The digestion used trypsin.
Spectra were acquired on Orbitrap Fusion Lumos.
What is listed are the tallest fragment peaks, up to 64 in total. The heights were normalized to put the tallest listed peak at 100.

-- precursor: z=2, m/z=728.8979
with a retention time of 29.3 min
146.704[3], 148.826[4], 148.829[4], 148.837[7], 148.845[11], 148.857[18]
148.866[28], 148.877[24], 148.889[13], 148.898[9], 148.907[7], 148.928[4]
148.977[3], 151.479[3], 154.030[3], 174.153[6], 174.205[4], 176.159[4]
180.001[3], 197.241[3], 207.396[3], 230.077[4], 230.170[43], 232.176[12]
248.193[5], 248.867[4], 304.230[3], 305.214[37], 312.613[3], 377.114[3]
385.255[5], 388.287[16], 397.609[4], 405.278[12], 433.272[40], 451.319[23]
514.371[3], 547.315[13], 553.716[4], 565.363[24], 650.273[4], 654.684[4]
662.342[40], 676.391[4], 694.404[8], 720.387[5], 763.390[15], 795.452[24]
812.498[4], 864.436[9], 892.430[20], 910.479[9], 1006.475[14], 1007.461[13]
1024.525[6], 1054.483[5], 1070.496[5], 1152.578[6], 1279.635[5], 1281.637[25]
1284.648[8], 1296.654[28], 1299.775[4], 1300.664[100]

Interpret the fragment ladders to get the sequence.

For precursor m/z 728.8979 and charge 2+: neutral mass 1455.781 Da.

y series, read from the C-terminus, starting from water plus a proton (19.018):
y1 451.319: +432.301 = K(+304.21)
y2 565.363: +114.044 = N
y3 694.404: +129.041 = E
y4 795.452: +101.048 = T
y5 910.479: +115.027 = D
y6 1024.525: +114.046 = N
From the final y ion to the whole peptide (MH+): 432.26 = Q with the terminal +304.21

b series from the N-terminal end, starting value H+ (1.007):
b1 433.272: +432.265 = Q with the terminal +304.21
b2 547.315: +114.043 = N
b3 662.342: +115.027 = D
b4 763.390: +101.048 = T
b5 892.430: +129.040 = E
b6 1006.475: +114.045 = N
From the last b ion up to MH+ less water: 432.30 = K(+304.21)

Record: peptide [TMTpro]-QNDTENK[TMTpro], matched; mass 1455.781 Da, calculated.

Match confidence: 0.99
Ion assignments: 305.214: tag ion | 405.278: a1 | 433.272: b1 | 451.319: y1 | 547.315: b2 | 565.363: y2 | 662.342: b3 | 676.391: y3-H2O | 694.404: y3 | 720.387: p-NH3++ | 763.390: b4 | 795.452: y4 | 864.436: a5 | 892.430: b5 | 910.479: y5 | 1006.475: b6 | 1024.525: y6